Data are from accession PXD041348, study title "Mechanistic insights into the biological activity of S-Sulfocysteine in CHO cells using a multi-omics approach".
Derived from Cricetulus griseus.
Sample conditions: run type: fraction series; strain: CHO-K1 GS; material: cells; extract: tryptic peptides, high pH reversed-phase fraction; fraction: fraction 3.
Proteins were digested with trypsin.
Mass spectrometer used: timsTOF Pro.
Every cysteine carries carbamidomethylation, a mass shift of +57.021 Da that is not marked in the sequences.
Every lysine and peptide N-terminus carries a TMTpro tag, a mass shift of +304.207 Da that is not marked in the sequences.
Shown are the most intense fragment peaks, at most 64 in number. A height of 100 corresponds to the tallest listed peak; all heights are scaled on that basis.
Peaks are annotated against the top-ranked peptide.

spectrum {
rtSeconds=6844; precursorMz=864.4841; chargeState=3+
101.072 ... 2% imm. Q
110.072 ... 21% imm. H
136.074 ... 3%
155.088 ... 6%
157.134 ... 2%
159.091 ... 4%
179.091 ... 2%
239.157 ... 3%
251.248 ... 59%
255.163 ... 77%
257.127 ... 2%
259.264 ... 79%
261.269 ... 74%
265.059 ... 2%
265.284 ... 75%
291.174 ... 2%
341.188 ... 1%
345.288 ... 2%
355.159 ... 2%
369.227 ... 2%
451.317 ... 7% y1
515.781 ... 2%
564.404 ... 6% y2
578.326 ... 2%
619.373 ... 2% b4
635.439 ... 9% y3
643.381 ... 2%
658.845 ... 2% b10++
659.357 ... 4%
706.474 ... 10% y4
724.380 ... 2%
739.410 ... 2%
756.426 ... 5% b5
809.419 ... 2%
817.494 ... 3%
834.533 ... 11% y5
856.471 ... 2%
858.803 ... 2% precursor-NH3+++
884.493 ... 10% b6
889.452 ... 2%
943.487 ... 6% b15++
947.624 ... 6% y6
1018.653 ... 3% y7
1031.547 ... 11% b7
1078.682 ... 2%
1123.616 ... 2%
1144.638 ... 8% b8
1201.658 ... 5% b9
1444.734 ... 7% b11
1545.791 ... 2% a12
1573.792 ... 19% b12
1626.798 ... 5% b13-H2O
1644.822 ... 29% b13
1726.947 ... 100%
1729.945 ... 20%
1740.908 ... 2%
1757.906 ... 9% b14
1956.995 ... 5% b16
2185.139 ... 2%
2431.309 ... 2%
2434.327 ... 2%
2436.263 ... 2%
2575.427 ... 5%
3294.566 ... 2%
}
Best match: AVGSHQFLGDQEAIQAAIK
Est. probability: 0.99
Lower-ranked matches: -
Mods: only the fixed ones; Monoisotopic mass: 2590.4364 Da; Mass error: -2.3 ppm; Share of listed intensity explained: 27%; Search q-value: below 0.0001; Taxon: Cricetulus griseus